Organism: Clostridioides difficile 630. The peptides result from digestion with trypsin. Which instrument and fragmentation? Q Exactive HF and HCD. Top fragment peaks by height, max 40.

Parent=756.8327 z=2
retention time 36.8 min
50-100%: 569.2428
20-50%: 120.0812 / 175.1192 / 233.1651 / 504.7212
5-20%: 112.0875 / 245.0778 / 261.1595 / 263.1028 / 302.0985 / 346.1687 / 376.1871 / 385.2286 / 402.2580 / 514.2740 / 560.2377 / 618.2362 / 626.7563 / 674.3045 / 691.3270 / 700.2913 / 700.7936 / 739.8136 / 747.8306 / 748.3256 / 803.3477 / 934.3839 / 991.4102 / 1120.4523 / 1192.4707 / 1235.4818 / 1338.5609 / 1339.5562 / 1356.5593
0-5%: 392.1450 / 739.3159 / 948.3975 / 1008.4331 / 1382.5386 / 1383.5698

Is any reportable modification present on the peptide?
Yes, report carbamidomethylation on C8.

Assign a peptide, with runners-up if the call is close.
LFDEGMEC[Carbamidomethyl]EARR
Confidence: firm, 99%

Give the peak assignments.
112.0875 = Imm-R-NH3, 120.0812 = Imm-F, 175.1192 = y1, 233.1651 = a2, 245.0778 = int(DE), 261.1595 = b2, 263.1028 = int(FD), 302.0985 = int(DEG), 376.1871 = b3, 385.2286 = y3-NH3, 392.1450 = int(FDE), 402.2580 = y3, 504.7212 = y8++, 514.2740 = y4-NH3, 560.2377 = y9-H2O++, 569.2428 = y9++, 626.7563 = y10++, 674.3045 = y5-NH3, 691.3270 = y5, 700.2913 = y11++, 700.7936 = y11++ iso1, 747.8306 = prec-H2O++, 748.3256 = prec-NH3++, 803.3477 = y6-NH3, 934.3839 = y7-NH3, 991.4102 = y8-NH3, 1008.4331 = y8, 1120.4523 = y9-NH3, 1235.4818 = y10-NH3, 1382.5386 = y11-NH3

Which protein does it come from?
Uncharacterized protein (CD630_15810, Q186D6), residues 124 to 135.

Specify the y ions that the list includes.
y1, y3, y5, y8, y9, y10 and y11.

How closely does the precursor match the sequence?
We calculate m/z 756.8321, so the error is +0.8 ppm.

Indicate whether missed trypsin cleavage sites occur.
1 found, after R11.